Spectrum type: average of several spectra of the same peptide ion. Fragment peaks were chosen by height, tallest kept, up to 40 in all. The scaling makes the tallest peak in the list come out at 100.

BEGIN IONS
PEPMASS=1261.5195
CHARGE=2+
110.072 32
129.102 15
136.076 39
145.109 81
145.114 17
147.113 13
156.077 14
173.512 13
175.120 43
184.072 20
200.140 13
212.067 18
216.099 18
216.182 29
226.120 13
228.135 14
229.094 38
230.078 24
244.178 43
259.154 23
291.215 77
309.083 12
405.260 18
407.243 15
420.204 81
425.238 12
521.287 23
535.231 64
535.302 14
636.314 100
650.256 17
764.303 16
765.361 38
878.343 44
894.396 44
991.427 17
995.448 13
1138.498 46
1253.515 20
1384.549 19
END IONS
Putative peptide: [iTRAQ4plex]-VYNDEETC[Carbamidomethyl]NDFINNDDMNR, high
Modifications: an iTRAQ 4-plex tag on the N-terminus and carbamidomethylation on C8 | Chemical formula: C99[13C]3H152N29[15N]O41S2
Fragment matches: {"636.314": "b4", "420.204": "y3", "145.109": "whole tag", "535.231": "y4", "1138.498": "y9", "878.343": "y7", "894.396": "b6", "244.178": "b1", "175.120": "y1", "136.076": "immonium Y", "229.094": "int NN", "765.361": "b5", "216.182": "a1", "230.078": "int ND", "521.287": "b3", "1253.515": "y10", "1384.549": "b10", "650.256": "y5", "991.427": "y8", "764.303": "y6", "407.243": "b2", "228.135": "int IN", "995.448": "b7", "200.140": "int IN-28"}

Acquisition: The sample material stems from Plasmodium falciparum. The experiment used HCD for fragmentation.